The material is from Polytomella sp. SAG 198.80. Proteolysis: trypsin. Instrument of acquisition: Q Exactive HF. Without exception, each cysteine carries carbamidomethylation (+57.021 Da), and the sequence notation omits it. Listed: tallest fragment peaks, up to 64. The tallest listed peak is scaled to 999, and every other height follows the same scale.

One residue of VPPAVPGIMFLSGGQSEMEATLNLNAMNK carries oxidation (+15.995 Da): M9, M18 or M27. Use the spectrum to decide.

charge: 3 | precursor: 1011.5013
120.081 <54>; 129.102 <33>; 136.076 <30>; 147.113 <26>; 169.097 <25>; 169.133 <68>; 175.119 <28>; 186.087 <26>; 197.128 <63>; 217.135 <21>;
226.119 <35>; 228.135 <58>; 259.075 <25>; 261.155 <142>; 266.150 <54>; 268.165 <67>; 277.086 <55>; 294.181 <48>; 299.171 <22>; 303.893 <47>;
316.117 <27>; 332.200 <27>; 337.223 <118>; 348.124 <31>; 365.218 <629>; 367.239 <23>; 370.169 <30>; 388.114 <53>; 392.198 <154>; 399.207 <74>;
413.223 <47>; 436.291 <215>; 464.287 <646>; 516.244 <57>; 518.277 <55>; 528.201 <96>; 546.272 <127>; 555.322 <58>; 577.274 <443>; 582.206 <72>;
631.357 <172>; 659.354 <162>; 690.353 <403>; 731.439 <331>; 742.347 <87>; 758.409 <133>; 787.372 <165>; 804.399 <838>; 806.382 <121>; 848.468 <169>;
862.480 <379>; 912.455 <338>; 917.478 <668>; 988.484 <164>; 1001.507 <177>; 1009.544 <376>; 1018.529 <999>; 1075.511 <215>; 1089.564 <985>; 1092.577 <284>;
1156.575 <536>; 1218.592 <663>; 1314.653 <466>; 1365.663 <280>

For b9 at 862.480, b10 at 1009.544 and y12 at 1365.663, M18 gives a match and placement on M9 gives none. M18 fits y7 at 804.399, y9 at 1018.529 and y10 at 1089.564; the alternative, M27, fails to. The site is M18, and the peptide is written VPPAVPGIMFLSGGQSEM[+15.9949]EATLNLNAMNK.

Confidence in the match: confident
Annotation:
120.081 imm(F)
129.102 y1-H2O
147.113 y1
169.097 int PA
169.133 a2
186.087 int GQ
197.128 b2
228.135 int LN
259.075 int EM[+15.9949]-H2O
261.155 y2
266.150 int PPA
268.165 int PAV
277.086 int EM[+15.9949]
294.181 b3
299.171 int LNA
337.223 a4
348.124 int M[+15.9949]EA
365.218 b4
392.198 y3
399.207 int PGIM
436.291 a5
464.287 b5
546.272 int PGIMF
577.274 y5
659.354 int PGIMFL
690.353 y6
731.439 b8
787.372 y7-NH3
804.399 y7
862.480 b9
917.478 y8
1001.507 y9-NH3
1009.544 b10
1018.529 y9
1089.564 y10
1218.592 y11
1365.663 y12